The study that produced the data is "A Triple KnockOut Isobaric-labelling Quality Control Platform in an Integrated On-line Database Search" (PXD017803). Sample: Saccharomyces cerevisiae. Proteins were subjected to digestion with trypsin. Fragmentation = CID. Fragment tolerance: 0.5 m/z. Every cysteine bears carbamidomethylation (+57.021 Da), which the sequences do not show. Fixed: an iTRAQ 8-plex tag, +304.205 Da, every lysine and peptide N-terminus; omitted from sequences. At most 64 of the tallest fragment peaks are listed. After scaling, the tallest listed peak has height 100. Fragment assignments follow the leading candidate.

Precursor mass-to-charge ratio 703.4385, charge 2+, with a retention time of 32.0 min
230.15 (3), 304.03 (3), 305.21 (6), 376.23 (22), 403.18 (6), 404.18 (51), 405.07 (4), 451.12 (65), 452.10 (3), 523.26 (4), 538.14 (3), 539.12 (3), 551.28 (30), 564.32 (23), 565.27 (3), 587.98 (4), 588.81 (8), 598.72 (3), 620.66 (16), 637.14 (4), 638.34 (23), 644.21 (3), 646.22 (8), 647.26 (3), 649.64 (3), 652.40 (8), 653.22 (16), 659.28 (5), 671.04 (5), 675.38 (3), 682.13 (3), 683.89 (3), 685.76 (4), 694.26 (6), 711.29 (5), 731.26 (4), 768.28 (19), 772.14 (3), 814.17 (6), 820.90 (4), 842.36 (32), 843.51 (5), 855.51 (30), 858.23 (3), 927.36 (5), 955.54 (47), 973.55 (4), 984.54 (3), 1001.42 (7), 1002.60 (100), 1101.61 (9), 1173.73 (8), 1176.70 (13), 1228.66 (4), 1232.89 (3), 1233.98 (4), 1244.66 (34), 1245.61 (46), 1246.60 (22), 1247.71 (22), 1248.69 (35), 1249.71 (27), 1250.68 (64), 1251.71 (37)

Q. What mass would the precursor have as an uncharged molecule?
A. 1404.862 Da, which is the difference m/z − 1.00728 multiplied by 2.

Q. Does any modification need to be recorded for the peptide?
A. No, there is none to report.

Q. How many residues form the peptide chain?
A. It contains 7 residues.

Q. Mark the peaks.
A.
* 451.12 = y1
* 564.32 = y2
* 711.29 = y3
* 768.28 = y4
* 855.51 = y5
* 1002.60 = y6
* 404.18 = b1
* 551.28 = b2
* 638.34 = b3
* 842.36 = b5
* 955.54 = b6
* 984.54 = y6-H2O
* 376.23 = a1
* 523.26 = a2
* 405.07 = b1 isotope
* 452.10 = y1 isotope
* 565.27 = y2 isotope
* 843.51 = b5 isotope

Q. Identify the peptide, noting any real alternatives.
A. VFSGFIK
Conf.: confident
Alternatives: nothing close

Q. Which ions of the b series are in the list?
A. b1, b2, b3, b5 and b6.

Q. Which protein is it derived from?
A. Actin-related protein 2/3 complex subunit 1 (ARC40, P38328), residues 179 to 185.